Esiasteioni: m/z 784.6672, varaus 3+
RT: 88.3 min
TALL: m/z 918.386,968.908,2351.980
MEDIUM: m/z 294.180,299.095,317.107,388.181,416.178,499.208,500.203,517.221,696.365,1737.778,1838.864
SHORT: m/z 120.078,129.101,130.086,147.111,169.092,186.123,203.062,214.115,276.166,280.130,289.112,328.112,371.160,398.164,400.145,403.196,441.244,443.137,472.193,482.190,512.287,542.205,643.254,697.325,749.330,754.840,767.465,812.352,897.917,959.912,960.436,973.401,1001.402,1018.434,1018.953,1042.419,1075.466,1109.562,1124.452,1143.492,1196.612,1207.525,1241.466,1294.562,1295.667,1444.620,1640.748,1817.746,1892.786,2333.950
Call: DSNVTPDDDVSGMRS[+79.9663]PSAFFK
Conf.: 95%
Next best: none
Monoisotopic mass: 2350.9777 Da; Precursor error: +0.9 ppm; Backbone bonds with an ion: 14 of 20; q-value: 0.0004; Observed mass: 2350.980 Da; Order not fixed by the main ion series: D1-S2, P6-D7, G12-S15, P16-S17
Peak labels: 129.101 y1-H2O, 130.086 y1-NH3, 147.111 y1, 289.112 a3, 294.180 y2, 299.095 b3-H2O, 317.107 b3, 328.112 internal-PDD, 388.181 a4, 398.164 b4-H2O, 403.196 internal-PSAF, 416.178 b4, 441.244 y3, 443.137 internal-PDDD, 499.208 b5-H2O, 500.203 b5-NH3, 512.287 y4, 517.221 b5, 542.205 internal-PDDDV, 696.365 y6, 697.325 y12^2+, 754.840 y13^2+, 812.352 y14^2+, 918.386 y16^2+, 959.912 y17-H2O^2+, 968.908 y17^2+, 1018.434 y18^2+, 1075.466 y19^2+, 1109.562 y10-H3PO4, 1196.612 y11-H3PO4, 1207.525 y10, 1294.562 y11, 1295.667 y12-H3PO4, 1640.748 y15-H3PO4, 1737.778 y16-H3PO4, 1817.746 y16-H2O, 1838.864 y17-H3PO4, 2351.980 precursor

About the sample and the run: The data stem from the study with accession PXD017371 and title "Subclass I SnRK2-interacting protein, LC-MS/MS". Sampled organism(s): Arabidopsis thaliana. Experimental condition: material: seedlings, GFP immunoprecipitate; extract: anti-GFP co-immunoprecipitation. Cleaved with trypsin. Instrument of acquisition: TripleTOF 5600.